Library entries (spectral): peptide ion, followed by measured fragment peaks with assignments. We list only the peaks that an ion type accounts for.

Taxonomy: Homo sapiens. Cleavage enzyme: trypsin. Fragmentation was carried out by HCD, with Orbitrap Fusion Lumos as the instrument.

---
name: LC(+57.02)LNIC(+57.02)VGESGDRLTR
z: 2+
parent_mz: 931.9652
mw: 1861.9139
ions:
- [175.119, 473, "y1"]
- [200.139, 67, "internal-LN-CO"]
- [228.134, 156, "internal-LN"]
- [246.127, 205, "a2"]
- [274.122, 999, "b2"]
- [276.166, 69, "y2"]
- [341.219, 97, "internal-LNI"]
- [387.206, 208, "b3"]
- [388.165, 297, "internal-C(+57.02)LN"]
- [389.251, 196, "y3"]
- [473.255, 74, "a4"]
- [484.223, 73, "b4-NH3"]
- [501.249, 307, "b4"]
- [528.326, 94, "y4-NH3"]
- [545.352, 448, "y4"]
- [586.337, 72, "a5"]
- [614.334, 158, "b5"]
- [625.298, 64, "y11(2+)"]
- [681.843, 62, "y12(2+)"]
- [786.421, 68, "y7-H2O"]
- [787.406, 113, "y7-NH3"]
- [795.407, 123, "y14(2+)"]
- [804.432, 107, "y7"]
- [875.424, 134, "y15(2+)"]
- [922.960, 124, "parent-H2O(2+)"]
- [923.457, 258, "parent-NH3(2+)"]
- [972.489, 69, "y9-H2O"]
- [973.470, 326, "y9-NH3"]
- [990.498, 99, "y9"]
- [1072.537, 129, "y10-NH3"]
- [1232.567, 359, "y11-NH3"]
- [1249.598, 105, "y11"]
- [1345.649, 125, "y12-NH3"]
- [1459.693, 147, "y13-NH3"]
- [1572.773, 60, "y14-NH3"]
P(correct): 0.99